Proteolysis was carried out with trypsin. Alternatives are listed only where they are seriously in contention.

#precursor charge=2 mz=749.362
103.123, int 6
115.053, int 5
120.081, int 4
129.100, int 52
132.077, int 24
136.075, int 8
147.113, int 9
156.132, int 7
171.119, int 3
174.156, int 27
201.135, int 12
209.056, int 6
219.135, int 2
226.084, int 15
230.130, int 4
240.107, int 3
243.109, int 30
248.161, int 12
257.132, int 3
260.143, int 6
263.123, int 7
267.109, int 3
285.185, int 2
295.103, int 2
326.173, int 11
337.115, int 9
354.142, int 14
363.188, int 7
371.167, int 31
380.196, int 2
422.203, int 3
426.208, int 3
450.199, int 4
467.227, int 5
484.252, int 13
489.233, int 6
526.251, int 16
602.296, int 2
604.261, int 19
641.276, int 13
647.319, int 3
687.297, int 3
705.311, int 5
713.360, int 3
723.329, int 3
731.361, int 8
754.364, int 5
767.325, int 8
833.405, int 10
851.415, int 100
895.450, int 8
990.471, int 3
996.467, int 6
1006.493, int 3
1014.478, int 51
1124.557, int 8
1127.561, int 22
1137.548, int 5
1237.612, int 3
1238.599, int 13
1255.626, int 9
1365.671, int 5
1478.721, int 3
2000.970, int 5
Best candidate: NQQLYPLDYDTK [very high, 99%]
Bond coverage: 10 of 11
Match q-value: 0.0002
Measured neutral mass: 1496.709 Da
Peptide ends: one end was not made by the enzyme
Identified fragments: 136.08 -> immonium Y, 147.11 -> y(1)+, 226.08 -> b(2)-NH3+, 243.11 -> b(2)+, 248.16 -> y(2)+, 326.17 -> int. PLD, 354.14 -> b(3)-NH3+, 363.19 -> y(3)+, 371.17 -> b(3)+, 426.21 -> y(7)++, 467.23 -> b(4)-NH3+, 484.25 -> b(4)+, 489.23 -> int. YPLD, 526.25 -> y(4)+, 604.26 -> int. PLDYD, 641.28 -> y(5)+, 647.32 -> b(5)+, 705.31 -> int. PLDYDT, 754.36 -> y(6)+, 833.41 -> y(7)-H2O+, 851.42 -> y(7)+, 996.47 -> y(8)-H2O+, 1014.48 -> y(8)+, 1127.56 -> y(9)+, 1237.61 -> y(10)-H2O+, 1238.60 -> y(10)-NH3+, 1255.63 -> y(10)+, 1365.67 -> y(11)-H2O+